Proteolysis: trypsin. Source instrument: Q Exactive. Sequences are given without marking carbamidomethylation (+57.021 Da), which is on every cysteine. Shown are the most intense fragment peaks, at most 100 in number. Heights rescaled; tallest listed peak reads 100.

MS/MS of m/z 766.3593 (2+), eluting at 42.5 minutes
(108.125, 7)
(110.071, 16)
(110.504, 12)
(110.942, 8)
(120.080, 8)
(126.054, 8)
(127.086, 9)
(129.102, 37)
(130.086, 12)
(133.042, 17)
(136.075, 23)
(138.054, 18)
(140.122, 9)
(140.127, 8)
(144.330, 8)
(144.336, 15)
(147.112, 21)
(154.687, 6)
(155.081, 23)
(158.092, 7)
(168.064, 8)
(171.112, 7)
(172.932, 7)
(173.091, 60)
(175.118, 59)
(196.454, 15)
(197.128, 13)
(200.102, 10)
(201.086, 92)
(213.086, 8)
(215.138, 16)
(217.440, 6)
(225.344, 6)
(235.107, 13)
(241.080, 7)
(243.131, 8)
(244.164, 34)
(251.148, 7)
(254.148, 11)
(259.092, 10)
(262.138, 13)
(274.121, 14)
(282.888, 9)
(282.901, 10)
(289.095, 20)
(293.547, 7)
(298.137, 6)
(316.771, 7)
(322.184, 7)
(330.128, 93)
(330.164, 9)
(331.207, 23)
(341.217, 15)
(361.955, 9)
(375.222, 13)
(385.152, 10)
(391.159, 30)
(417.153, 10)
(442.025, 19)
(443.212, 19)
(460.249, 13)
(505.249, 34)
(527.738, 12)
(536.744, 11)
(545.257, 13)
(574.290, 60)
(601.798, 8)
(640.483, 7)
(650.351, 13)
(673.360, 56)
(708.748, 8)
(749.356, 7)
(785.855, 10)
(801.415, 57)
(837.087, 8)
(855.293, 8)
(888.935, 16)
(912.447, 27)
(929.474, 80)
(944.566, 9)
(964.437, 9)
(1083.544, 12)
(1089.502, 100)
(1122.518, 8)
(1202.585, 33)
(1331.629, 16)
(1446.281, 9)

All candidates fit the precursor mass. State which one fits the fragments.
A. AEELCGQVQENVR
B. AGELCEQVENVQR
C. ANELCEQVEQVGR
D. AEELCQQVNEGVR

Option D.

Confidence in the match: very strong, 99%
Identified fragments: 1089.502 is y9, 330.128 is b3, 201.086 is b2, 929.474 is y8, 173.091 is a2, 574.290 is y5, 175.118 is y1, 801.415 is y7, 673.360 is y6, 1202.585 is y10, 912.447 is y8-NH3, 331.207 is y3, 289.095 is internal CQ, 443.212 is b4, 133.042 is imm(C(cam)), 1331.629 is y11, 215.138 is internal EL-CO, 274.121 is internal LC, 545.257 is y9++, 460.249 is y4, 536.744 is y9-NH3++, 417.153 is internal CQQ, 259.092 is internal EE, 601.798 is y10++, 243.131 is internal EL, 241.080 is internal EE-H2O, 158.092 is y1-NH3